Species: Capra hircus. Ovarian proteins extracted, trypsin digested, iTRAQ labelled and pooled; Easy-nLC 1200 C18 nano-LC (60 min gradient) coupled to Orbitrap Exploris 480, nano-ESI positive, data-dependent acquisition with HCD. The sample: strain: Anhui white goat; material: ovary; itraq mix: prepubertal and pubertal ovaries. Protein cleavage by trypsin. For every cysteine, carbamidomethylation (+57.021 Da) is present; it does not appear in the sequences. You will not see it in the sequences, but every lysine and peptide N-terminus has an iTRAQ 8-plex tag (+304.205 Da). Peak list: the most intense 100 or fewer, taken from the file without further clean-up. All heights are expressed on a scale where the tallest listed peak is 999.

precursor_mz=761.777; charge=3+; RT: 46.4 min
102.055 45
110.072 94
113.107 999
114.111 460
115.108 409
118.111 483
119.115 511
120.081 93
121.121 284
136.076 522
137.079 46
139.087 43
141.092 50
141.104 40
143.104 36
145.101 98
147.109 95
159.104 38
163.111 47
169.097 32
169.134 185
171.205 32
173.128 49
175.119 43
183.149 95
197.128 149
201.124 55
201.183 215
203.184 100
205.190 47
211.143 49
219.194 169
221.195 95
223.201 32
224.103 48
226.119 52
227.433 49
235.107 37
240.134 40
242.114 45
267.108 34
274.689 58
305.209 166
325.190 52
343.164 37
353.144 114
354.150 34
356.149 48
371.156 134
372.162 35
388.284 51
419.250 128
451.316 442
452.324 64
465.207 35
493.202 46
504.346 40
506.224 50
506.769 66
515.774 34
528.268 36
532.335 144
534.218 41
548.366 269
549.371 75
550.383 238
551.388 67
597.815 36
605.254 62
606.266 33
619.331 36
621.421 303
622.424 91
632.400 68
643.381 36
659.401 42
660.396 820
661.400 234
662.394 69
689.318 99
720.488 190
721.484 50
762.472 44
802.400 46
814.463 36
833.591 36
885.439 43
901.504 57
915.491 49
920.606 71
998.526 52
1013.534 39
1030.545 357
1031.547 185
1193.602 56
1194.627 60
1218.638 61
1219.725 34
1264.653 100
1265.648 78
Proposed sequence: NLQPGSEYAVSLVAVK (prob. 0.99)
Bond coverage: 13 of 15
Observed mass: 2282.309 Da
Ions assigned: 451.316 [y1+ +K], 550.383 [y2+ +V], 621.421 [y3+ +A], 720.488 [y4+ +V], 920.606 [y6+ +SL], 419.250 [b1+ +N], 532.335 [b2+ +L], 660.396 [b3+ +Q], 814.463 [b5+ +PG], 901.504 [b6+ +S], 1030.545 [b7+ +E], 1193.602 [b8+ +Y], 1264.653 [b9+ +A], 504.346 [a2+], 632.400 [a3+], 173.128 [internal-SL-CO], 201.124 [internal-SL], 224.103 [internal-PGS-H2O], 226.119 [internal-QP], 235.107 [internal-YA], 242.114 [internal-PGS], 371.156 [internal-PGSE], 534.218 [internal-PGSEY], 605.254 [internal-PGSEYA], 102.055 [immonium E], 136.076 [immonium Y], 305.209 [whole tag], 113.107 [reporter ion], 114.111 [reporter ion], 115.108 [reporter ion], 118.111 [reporter ion], 119.115 [reporter ion], 121.121 [reporter ion], 137.079 [immonium Y 13C], 372.162 [internal-PGSE 13C], 551.388 [y2+ 13C], 622.424 [y3+ 13C], 661.400 [b3+ 13C], 1031.547 [b7+ 13C], 1265.648 [b9+ 13C]